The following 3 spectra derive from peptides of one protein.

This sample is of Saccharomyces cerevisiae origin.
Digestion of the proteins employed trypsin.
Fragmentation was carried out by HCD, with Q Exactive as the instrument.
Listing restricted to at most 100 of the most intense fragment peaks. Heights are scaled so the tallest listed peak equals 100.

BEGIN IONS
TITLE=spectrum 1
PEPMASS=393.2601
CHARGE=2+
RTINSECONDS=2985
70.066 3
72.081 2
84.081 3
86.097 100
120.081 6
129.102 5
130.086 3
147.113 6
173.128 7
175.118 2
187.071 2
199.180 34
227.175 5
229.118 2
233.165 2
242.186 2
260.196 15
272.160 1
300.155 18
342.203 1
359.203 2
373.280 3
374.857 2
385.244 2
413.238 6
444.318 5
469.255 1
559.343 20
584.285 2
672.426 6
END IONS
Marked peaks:
- 147.113: y1
- 260.196: y2
- 373.280: y3
- 444.318: y4
- 559.343: y5
- 672.426: y6
- 227.175: b2
- 342.203: b3
- 413.238: b4
- 129.102: y1-H2O
- 130.086: y1-NH3
- 242.186: y2-H2O
- 199.180: a2
- 385.244: a4
- 187.071: internal DA
- 229.118: internal LD
- 300.155: internal LDA
- 84.081: imm(K-NH3)
- 86.097: imm(L/I)
Interpretation: LLDAILK (prob. 99%)

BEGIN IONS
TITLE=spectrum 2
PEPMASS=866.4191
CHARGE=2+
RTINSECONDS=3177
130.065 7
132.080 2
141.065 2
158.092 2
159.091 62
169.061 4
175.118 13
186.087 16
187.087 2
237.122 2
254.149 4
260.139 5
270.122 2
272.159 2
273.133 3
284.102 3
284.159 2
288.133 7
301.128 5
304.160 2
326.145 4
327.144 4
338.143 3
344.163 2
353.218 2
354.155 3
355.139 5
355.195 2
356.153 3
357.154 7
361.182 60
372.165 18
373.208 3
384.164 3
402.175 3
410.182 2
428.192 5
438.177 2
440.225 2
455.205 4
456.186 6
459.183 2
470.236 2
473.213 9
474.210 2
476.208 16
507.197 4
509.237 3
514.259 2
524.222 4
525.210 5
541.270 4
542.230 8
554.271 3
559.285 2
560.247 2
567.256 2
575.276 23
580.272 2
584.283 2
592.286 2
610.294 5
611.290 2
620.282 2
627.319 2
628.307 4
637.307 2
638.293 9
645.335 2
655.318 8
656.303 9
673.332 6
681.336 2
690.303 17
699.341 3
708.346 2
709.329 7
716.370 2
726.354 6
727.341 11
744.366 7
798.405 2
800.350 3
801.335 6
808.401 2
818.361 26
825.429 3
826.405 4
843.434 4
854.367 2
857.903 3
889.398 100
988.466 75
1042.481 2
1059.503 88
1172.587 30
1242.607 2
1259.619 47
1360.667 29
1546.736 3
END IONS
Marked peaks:
- 175.118: y1
- 304.160: y2
- 361.182: y3
- 476.208: y4
- 575.276: y5
- 690.303: y6
- 818.361: y7
- 889.398: y8
- 988.466: y9
- 1059.503: y10
- 1172.587: y11
- 1259.619: y12
- 1360.667: y13
- 1546.736: y14
- 186.087: b2
- 372.165: b3
- 473.213: b4
- 560.247: b5
- 673.332: b6
- 744.366: b7
- 843.434: b8
- 459.183: y4-NH3
- 800.350: y7-H2O
- 801.335: y7-NH3
- 1042.481: y10-NH3
- 169.061: b2-NH3
- 354.155: b3-H2O
- 355.139: b3-NH3
- 455.205: b4-H2O
- 456.186: b4-NH3
- 542.230: b5-H2O
- 655.318: b6-H2O
- 656.303: b6-NH3
- 726.354: b7-H2O
- 727.341: b7-NH3
- 825.429: b8-H2O
- 826.405: b8-NH3
- 158.092: a2
- 645.335: a6
- 716.370: a7
- 857.903: p-NH3^2
- 254.149: internal SLA-H2O
- 260.139: internal WT-CO
- 270.122: internal WT-H2O
- 272.159: internal SLA
- 273.133: internal NW-CO
- 288.133: internal WT
- 301.128: internal NW
- 373.208: internal TSLA
- 384.164: internal NWT-H2O
- 402.175: internal NWT
- 159.091: imm(W)
Interpretation: ANWTSLAVAQDVN(deam)GER (prob. 99%)

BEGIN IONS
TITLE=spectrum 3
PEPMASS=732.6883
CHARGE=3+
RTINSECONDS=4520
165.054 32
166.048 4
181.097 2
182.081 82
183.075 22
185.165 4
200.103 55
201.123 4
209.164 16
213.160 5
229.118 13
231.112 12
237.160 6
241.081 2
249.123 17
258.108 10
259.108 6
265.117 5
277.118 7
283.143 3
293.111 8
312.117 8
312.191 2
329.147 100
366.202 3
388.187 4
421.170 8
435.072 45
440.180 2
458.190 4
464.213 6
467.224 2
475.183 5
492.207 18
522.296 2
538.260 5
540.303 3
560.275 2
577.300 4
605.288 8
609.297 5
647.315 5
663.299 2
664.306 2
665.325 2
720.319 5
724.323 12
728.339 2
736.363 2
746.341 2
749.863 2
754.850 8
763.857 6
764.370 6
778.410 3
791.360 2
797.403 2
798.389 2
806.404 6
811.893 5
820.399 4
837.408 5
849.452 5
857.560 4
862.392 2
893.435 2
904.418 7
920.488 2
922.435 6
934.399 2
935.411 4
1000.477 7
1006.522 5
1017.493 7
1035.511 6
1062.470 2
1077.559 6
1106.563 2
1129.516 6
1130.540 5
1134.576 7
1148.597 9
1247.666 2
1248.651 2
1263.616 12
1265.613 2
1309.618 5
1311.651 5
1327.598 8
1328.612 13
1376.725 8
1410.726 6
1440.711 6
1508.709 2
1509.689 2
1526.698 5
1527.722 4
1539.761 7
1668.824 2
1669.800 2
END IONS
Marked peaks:
- 182.081: y1
- 458.190: y3
- 1106.563: y9
- 200.103: b2
- 329.147: b3
- 492.207: b4
- 605.288: b5
- 720.319: b6
- 791.360: b7
- 862.392: b8
- 1328.612: b12
- 1526.698: b14
- 763.857: b14^2
- 820.399: b15^2
- 440.180: y3-H2O
- 183.075: b2-NH3
- 312.117: b3-NH3
- 475.183: b4-NH3
- 1508.709: b14-H2O
- 1509.689: b14-NH3
- 754.850: b14-H2O^2
- 811.893: b15-NH3^2
- 464.213: a4
- 577.300: a5
- 185.165: internal LV-CO
- 201.123: internal ID-CO
- 213.160: internal LV
- 229.118: internal ID
- 249.123: internal EF-CO
- 258.108: internal QE
- 259.108: internal EF-H2O
- 265.117: internal EY-CO
- 277.118: internal EF
- 293.111: internal EY
- 312.191: internal PTL
- 421.170: internal QEY
- 467.224: internal LDHT
- 540.303: internal PTLVE
Interpretation: AQEYIDAALDHTPTLVEFY (prob. 99%)

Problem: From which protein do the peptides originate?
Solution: N-terminal acetyltransferase A complex subunit NAT1 (NAT1, P12945).

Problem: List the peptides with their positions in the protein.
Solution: LLDAILK (42-48), ANWTSLAVAQDVNGER (160-175), AQEYIDAALDHTPTLVEFY (403-421).

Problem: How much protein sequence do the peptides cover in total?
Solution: 42 of the 854 residues, or 5%.